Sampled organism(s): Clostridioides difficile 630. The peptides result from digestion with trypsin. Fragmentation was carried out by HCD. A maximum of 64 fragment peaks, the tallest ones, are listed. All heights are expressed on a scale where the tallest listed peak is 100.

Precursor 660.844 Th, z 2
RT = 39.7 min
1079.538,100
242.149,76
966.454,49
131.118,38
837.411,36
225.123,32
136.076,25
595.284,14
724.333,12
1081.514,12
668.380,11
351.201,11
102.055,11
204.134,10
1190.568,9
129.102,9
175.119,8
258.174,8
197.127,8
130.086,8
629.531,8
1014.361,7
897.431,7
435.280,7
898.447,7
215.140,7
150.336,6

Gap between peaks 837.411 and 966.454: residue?
With a residue mass of 129.043, glutamate (E) matches the gap of 129.043.

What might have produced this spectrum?
#1 IQIELEQYER [99%]

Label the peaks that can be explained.
  102.055 Imm-E
  136.076 Imm-Y
  175.119 y1
  225.123 b2-NH3
  242.149 b2
  595.284 y4
  724.333 y5
  837.411 y6
  966.454 y7
  1079.538 y8
  1190.568 y9-NH3

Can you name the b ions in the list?
b2.